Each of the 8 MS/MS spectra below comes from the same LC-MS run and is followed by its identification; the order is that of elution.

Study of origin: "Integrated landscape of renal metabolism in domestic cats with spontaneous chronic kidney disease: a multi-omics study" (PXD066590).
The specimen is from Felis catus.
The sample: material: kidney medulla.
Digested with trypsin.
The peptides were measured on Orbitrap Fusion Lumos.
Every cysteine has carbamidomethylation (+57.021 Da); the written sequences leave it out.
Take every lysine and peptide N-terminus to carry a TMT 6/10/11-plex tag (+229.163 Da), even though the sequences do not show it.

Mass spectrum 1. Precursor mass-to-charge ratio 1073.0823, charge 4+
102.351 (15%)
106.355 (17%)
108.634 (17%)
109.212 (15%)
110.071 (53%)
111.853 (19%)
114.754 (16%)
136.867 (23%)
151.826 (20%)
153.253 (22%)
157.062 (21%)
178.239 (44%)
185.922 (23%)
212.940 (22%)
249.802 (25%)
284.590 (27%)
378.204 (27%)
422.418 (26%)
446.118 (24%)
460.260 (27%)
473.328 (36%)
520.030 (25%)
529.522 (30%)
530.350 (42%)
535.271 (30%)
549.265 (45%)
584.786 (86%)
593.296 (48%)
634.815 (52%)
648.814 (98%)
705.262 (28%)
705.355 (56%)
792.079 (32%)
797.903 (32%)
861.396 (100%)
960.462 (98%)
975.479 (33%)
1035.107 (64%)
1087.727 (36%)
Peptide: MEGGGAEVHAQLPSLEGGLSAPGVNLEGTDVSLKGPK
Confidence: 0.90
Mods: only the fixed ones; Calculated mass: 4288.2982 Da; Matched intensity: 51%; Backbone bonds with an ion: 11 of 36; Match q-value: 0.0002; From protein: AHNAK nucleoprotein (AHNAK, A0ABI8ARF9)
Interpreted peaks:
473.328,y2
530.350,y3
1087.727,y6
1035.107,y16^2+
861.396,b7
960.462,b8
549.265,b9^2+
584.786,b10^2+
648.814,b11^2+
705.355,b12^2+
975.479,b18^2+
110.071,imm H

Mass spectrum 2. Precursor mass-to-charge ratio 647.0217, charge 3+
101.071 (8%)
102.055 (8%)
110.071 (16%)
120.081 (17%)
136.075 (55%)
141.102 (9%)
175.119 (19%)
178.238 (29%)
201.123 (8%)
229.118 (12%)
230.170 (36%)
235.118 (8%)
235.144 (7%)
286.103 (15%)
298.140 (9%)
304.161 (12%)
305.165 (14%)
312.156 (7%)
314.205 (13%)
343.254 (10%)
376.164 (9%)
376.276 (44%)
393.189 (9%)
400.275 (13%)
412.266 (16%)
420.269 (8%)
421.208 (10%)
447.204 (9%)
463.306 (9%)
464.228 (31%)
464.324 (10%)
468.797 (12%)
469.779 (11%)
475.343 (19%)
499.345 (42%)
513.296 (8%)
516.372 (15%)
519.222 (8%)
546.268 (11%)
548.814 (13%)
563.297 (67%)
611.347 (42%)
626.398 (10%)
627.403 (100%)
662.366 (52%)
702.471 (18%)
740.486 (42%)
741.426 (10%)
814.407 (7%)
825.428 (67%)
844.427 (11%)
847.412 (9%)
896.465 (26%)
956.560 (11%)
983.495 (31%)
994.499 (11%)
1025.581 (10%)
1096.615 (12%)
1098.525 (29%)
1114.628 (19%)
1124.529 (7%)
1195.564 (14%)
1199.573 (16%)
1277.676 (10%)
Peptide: IGVQLTDSAYVVASMR
Confidence: 0.99
Mods: only the fixed ones; Calculated mass: 1938.0447 Da; Matched intensity: 60%; Backbone bonds with an ion: 14 of 15; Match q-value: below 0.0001; From protein: phosphoenolpyruvate carboxykinase (GTP) (PCK2, A0ABI7ZXR9)
Interpreted peaks:
175.119,y1
393.189,y3
464.228,y4
563.297,y5
662.366,y6
825.428,y7
896.465,y8
983.495,y9
1098.525,y10
1199.573,y11
343.254,b1
400.275,b2
499.345,b3
627.403,b4
740.486,b5
956.560,b7
1114.628,b9
376.164,y3-NH3
447.204,y4-NH3
546.268,y5-NH3
1025.581,b8-H2O
1096.615,b9-H2O
421.208,internal SAYV
101.071,imm Q
136.075,imm Y
230.170,cleaved tag

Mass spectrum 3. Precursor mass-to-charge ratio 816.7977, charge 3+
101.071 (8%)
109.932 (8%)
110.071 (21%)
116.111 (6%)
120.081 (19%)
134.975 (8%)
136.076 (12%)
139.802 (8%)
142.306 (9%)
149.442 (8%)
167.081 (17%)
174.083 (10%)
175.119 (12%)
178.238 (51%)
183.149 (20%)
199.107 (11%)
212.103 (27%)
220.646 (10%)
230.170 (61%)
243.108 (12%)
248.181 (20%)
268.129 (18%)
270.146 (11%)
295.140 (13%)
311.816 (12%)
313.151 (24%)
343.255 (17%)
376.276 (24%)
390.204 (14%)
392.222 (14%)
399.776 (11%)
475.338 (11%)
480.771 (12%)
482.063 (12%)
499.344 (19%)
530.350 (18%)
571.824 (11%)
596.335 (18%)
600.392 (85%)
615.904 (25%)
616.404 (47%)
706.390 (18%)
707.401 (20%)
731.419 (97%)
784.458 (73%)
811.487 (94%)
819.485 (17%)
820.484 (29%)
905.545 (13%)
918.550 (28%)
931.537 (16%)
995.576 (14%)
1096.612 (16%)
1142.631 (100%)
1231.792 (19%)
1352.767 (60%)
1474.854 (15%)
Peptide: LVGTPNPSTPLPNTVPQFIAR
Confidence: 0.99
Mods: only the fixed ones; Calculated mass: 2447.3739 Da; Matched intensity: 47%; Backbone bonds with an ion: 10 of 20; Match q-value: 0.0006; From protein: RNA binding protein, mRNA processing factor (RBPMS, A0ABI7YNU5)
Interpreted peaks:
175.119,y1
731.419,y6
931.537,y8
1142.631,y10
571.824,y10^2+
1352.767,y12
343.255,b1
499.344,b3
600.392,b4
811.487,b6
995.576,b8
1096.612,b9
295.140,internal TPN-H2O
313.151,internal TPN
101.071,imm Q
120.081,imm F
230.170,cleaved tag

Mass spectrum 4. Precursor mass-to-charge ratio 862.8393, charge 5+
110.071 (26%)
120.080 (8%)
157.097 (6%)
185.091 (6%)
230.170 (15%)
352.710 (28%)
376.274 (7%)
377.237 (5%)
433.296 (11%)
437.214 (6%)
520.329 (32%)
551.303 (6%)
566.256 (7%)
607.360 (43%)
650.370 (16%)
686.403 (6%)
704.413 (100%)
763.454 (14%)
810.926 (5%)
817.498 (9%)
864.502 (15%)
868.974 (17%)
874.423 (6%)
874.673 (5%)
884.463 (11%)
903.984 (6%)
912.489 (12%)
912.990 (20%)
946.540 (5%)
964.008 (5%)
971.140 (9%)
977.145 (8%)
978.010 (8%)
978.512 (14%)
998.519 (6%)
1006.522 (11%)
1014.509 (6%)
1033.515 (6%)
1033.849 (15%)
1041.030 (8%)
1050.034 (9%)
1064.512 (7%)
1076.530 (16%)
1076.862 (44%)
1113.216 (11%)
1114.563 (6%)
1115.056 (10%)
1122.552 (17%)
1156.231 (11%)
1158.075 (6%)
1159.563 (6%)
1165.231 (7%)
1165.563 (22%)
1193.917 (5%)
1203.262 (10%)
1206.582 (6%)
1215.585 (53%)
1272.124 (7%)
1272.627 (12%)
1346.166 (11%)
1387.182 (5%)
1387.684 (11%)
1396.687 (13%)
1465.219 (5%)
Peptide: FSSVLTPTLREFESMGSESDIFTHLGEHELPSSGK
Confidence: 0.99
Mods: only the fixed ones; Calculated mass: 4309.1618 Da; Matched intensity: 84%; Backbone bonds with an ion: 25 of 34; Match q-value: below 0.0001
Interpreted peaks:
376.274,y1
433.296,y2
520.329,y3
607.360,y4
704.413,y5
352.710,y5^2+
817.498,y6
946.540,y7
810.926,y13^2+
884.463,y14^2+
998.519,y16^2+
377.237,b1
551.303,b3
650.370,b4
763.454,b5
864.502,b6
868.974,b13^2+
912.489,b14^2+
978.010,b15^2+
1006.522,b16^2+
1050.034,b17^2+
1114.563,b18^2+
1158.075,b19^2+
1215.585,b20^2+
1272.124,b21^2+
1014.509,b25^3+
1033.515,b26^3+
1076.530,b27^3+
1165.231,b29^3+
686.403,y5-H2O
903.984,b14-NH3^2+
1041.030,b17-H2O^2+
1206.582,b20-H2O^2+
1387.182,b23-H2O^2+
1387.684,b23-NH3^2+
157.097,internal PS-CO
185.091,internal PS
437.214,internal HLGE
110.071,imm H
120.080,imm F
230.170,cleaved tag
912.990,b14^2+ isotope
978.512,b15^2+ isotope
1033.849,b26^3+ isotope
1076.862,b27^3+ isotope
1115.056,b18^2+ isotope
1165.563,b29^3+ isotope
1272.627,b21^2+ isotope

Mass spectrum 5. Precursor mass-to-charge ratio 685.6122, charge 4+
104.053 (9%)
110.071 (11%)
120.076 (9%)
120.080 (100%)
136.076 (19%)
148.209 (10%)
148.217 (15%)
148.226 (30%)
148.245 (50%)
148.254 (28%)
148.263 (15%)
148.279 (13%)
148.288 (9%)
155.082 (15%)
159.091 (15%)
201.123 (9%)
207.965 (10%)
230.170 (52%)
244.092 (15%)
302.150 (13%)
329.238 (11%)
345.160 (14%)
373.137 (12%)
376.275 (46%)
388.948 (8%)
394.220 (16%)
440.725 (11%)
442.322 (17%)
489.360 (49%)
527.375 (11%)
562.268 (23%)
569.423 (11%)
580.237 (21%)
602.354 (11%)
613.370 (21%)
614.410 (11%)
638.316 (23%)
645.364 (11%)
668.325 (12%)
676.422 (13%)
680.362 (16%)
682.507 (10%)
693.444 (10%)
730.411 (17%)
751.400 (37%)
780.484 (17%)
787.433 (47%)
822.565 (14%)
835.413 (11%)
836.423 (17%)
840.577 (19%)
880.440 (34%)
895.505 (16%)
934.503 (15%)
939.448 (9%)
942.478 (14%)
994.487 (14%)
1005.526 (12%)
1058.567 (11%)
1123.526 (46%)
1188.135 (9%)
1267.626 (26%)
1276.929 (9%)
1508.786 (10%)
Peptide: VLCQGFAFDIPGFYDSGFLK
Confidence: 0.99
Mods: only the fixed ones; Calculated mass: 2738.4184 Da; Matched intensity: 43%; Backbone bonds with an ion: 15 of 19; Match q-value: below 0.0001; From protein: N-ribosyldihydronicotinamide:quinone dehydrogenase 2 (NQO2, A0ABI7XUE5)
Interpreted peaks:
376.275,y1
489.360,y2
693.444,y4
780.484,y5
895.505,y6
1058.567,y7
680.362,y10^2+
329.238,b1
442.322,b2
602.354,b3
730.411,b4
787.433,b5
934.503,b6
1005.526,b7
1267.626,b9
676.422,y4-NH3
302.150,internal PGF
580.237,internal PGFYD
120.080,imm F
136.076,imm Y
230.170,cleaved tag

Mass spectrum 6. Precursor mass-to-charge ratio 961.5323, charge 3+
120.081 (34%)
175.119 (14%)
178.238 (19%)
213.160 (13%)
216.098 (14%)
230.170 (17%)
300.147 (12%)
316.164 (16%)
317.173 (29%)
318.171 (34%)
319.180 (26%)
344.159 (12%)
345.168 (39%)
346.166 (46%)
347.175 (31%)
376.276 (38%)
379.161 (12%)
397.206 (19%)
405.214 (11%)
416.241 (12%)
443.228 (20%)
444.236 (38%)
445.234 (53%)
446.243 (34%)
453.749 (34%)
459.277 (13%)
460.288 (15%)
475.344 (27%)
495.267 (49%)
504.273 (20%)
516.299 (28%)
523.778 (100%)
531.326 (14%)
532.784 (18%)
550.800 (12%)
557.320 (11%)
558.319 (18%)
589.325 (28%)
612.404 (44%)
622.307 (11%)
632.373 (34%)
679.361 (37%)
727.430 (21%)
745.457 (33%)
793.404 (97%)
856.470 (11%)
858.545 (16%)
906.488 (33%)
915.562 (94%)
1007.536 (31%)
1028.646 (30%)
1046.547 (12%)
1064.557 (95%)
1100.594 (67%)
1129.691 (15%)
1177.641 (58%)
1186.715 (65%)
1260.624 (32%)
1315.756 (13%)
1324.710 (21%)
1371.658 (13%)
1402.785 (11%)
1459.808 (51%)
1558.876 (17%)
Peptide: SAAGYNLTGLFVGSEGTLGLITAATLR
Confidence: 0.99
Mods: only the fixed ones; Calculated mass: 2881.5752 Da; Matched intensity: 46%; Backbone bonds with an ion: 22 of 26; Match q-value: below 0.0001; From protein: D-lactate dehydrogenase (cytochrome) (LDHD, A0ABI7W2B1)
Interpreted peaks:
175.119,y1
460.288,y4
531.326,y5
632.373,y6
745.457,y7
858.545,y8
915.562,y9
1028.646,y10
1129.691,y11
1186.715,y12
1315.756,y13
1402.785,y14
1459.808,y15
1558.876,y16
459.277,b3
516.299,b4
679.361,b5
793.404,b6
906.488,b7
1007.536,b8
1064.557,b9
1177.641,b10
1324.710,b11
1046.547,b9-H2O
120.081,imm F
230.170,cleaved tag

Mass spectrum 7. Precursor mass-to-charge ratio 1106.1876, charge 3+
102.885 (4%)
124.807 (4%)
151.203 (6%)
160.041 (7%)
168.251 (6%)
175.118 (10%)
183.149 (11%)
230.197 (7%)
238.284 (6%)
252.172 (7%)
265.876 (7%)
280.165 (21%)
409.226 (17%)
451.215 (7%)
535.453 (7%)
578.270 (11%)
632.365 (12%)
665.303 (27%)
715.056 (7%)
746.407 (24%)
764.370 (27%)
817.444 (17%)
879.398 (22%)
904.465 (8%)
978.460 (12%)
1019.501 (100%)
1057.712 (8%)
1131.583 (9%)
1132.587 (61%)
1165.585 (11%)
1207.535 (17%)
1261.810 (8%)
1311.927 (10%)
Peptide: LMSANASDLPLSIECFMNDVDVSGTMNR
Confidence: 0.90
Mods: only the fixed ones; Calculated mass: 3315.5447 Da; Matched intensity: 67%; Backbone bonds with an ion: 13 of 27; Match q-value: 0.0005; From protein: Heat shock 70 kDa protein 4 (HSPA4, A0ABI7ZTF3)
Interpreted peaks:
175.118,y1
578.270,y5
665.303,y6
764.370,y7
879.398,y8
978.460,y9
1207.535,y11
632.365,b4
746.407,b5
817.444,b6
904.465,b7
1019.501,b8
1132.587,b9

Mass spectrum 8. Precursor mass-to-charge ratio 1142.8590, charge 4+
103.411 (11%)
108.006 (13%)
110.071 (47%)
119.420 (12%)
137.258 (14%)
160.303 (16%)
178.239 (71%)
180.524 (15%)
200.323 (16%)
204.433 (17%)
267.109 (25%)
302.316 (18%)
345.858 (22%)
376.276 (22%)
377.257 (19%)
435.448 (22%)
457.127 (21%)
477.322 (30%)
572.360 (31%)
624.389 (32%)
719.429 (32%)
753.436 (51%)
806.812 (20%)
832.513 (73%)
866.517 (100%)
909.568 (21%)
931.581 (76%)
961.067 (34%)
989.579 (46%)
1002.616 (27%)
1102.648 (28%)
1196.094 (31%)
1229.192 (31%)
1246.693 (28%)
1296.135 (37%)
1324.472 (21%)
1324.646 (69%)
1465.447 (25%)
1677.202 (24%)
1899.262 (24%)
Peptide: TLQFIVAEDGSCGLVYEHAAAEGPPIIALVDHVIEFTK
Confidence: 0.90
Mods: only the fixed ones; Calculated mass: 4567.4078 Da; Matched intensity: 67%; Backbone bonds with an ion: 16 of 37; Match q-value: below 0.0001; From protein: Choline/carnitine acyltransferase domain-containing protein (CRAT, A0ABI7XV32)
Interpreted peaks:
376.276,y1
477.322,y2
624.389,y3
753.436,y4
866.517,y5
1102.648,y7
961.067,y15^2+
989.579,y16^2+
1229.192,y21^2+
572.360,b3
719.429,b4
832.513,b5
931.581,b6
1002.616,b7
1246.693,b9
1196.094,b20^2+
1296.135,b22^2+
1324.646,b23^2+
267.109,internal EH
110.071,imm H